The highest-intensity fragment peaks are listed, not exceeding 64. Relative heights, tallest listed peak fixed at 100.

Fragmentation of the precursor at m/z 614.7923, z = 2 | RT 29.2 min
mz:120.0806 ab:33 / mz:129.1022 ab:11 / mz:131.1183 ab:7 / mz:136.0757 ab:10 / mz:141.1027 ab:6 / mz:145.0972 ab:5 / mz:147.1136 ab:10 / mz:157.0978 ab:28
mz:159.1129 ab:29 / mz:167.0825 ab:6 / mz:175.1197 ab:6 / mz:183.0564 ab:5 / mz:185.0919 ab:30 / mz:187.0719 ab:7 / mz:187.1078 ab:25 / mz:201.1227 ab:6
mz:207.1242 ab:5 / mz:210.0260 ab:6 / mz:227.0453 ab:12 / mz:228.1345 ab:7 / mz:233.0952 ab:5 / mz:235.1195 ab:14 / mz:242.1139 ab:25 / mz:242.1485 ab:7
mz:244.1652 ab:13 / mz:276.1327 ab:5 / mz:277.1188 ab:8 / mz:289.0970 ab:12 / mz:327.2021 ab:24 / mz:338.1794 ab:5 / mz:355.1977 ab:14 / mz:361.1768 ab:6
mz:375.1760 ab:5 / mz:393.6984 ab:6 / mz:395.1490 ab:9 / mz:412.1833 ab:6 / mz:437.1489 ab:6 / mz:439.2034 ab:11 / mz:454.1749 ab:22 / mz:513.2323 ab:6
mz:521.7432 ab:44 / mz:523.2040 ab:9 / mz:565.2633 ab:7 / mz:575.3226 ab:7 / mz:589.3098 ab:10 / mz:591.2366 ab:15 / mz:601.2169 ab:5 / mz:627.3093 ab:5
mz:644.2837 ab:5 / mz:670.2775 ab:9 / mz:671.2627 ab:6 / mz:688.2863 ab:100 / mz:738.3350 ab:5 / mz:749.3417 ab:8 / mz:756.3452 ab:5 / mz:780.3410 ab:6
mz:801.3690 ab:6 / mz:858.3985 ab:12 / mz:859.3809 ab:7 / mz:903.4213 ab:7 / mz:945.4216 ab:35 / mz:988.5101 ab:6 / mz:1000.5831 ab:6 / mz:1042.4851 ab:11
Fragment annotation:
m/z 454.1749: y(3)
m/z 591.2366: y(4)
m/z 688.2863: y(5)
m/z 801.3690: y(6)
m/z 858.3985: y(7)
m/z 945.4216: y(8)
m/z 1042.4851: y(9)
m/z 521.7432: y(9)++
m/z 565.2633: y(10)++
m/z 187.1078: b(2)
m/z 276.1327: y(2)-H2O
m/z 277.1188: y(2)-NH3
m/z 437.1489: y(3)-NH3
m/z 671.2627: y(5)-NH3
m/z 513.2323: y(9)-NH3++
m/z 159.1129: a(2)
m/z 157.0978: internal SP-CO
m/z 167.0825: internal SP-H2O
m/z 185.0919: internal SP
m/z 207.1242: internal PH-CO
m/z 235.1195: internal PH
m/z 242.1139: internal PSG
m/z 289.0970: internal C[Carbamidomethyl]Q
m/z 355.1977: internal PSGI
m/z 395.1490: internal PHC[Carbamidomethyl]
m/z 589.3098: internal PSGIPH
m/z 120.0806: imm(F)
ID: VSPSGIPHC[Carbamidomethyl]QF
How sure: 99%
Could also be: none in contention
Monoisotopic mass: 1227.5706 Da
Precursor mass error: -0.5 ppm
Cleavages seen: 8 of 10
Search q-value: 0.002
From protein: Replication restart protein PriB (priB, P67676)
Protein's organism: Escherichia coli
Order not shown by the fragments: C9-F11

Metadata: Organisms in this study: Escherichia coli and Saccharomyces cerevisiae. Recorded for this sample: material: recombinant Trx-Pol32 RBM (aa 248-264) fusion protein expressed in E. coli; treatment: in vitro kinase reaction with TAP-tagged Cdc5. The enzyme used for digestion was trypsin. Measured on Orbitrap Exploris 480 (HCD).